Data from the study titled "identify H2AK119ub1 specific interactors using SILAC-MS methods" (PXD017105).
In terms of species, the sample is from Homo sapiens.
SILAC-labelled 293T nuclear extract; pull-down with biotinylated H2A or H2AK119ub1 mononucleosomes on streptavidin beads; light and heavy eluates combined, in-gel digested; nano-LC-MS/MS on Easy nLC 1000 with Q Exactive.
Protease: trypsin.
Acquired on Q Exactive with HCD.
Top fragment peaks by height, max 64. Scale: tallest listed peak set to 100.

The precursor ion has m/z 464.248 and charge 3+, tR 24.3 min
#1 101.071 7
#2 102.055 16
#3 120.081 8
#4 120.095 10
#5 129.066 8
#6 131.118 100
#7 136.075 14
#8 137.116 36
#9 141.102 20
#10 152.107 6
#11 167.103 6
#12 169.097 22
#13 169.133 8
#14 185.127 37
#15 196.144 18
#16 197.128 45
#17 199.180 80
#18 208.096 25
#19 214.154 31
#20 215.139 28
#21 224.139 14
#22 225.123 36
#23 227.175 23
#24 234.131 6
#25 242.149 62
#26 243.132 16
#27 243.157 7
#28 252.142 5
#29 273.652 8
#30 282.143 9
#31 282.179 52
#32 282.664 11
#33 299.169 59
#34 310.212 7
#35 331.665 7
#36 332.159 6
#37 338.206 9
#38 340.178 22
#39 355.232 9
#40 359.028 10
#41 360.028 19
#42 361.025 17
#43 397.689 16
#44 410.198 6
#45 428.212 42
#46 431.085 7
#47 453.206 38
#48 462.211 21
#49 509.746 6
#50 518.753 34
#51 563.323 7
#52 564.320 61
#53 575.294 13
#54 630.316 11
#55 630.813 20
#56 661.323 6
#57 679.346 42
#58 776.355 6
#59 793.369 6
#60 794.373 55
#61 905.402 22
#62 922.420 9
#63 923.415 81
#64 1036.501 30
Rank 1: LQLLEDDK[Label:13C(6)15N(2)]ENR[Label:13C(6)15N(4)]
Probability correct: 0.99
Could also be: none
Mods: a heavy SILAC label on K8 and a heavy SILAC label on R11; Elemental formula: C45[13C]12H97N11[15N]6O22; Calculated monoisotopic mass: 1389.7219 Da; Cleavages seen: 9 of 10; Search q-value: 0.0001; Protein's organism: Homo sapiens; Order not shown by the fragments: L1-Q2
Peak labels: 101.071 [imm(Q)], 102.055 [imm(E)], 185.127 [y_1], 199.180 [internal-LL-CO], 214.154 [a_2], 215.139 [internal-LE-CO], 224.139 [b_2-H2O], 225.123 [b_2-NH3], 227.175 [internal-LL], 242.149 [b_2], 243.132 [internal-LE], 252.142 [internal-DK[Label:13C(6)15N(2)]], 282.143 [y_2-NH3], 282.664 [y_4++], 299.169 [y_2], 331.665 [y_5-NH3++], 338.206 [b_3-NH3], 340.178 [y_5++], 355.232 [b_3], 397.689 [y_6++], 410.198 [y_3-H2O], 428.212 [y_3], 453.206 [y_7-H2O++], 462.211 [y_7++], 509.746 [y_8-H2O++], 518.753 [y_8++], 564.320 [y_4], 575.294 [y_9++], 630.316 [y_10-H2O++], 630.813 [y_10-NH3++], 679.346 [y_5], 776.355 [y_6-H2O], 794.373 [y_6], 905.402 [y_7-H2O], 923.415 [y_7], 1036.501 [y_8]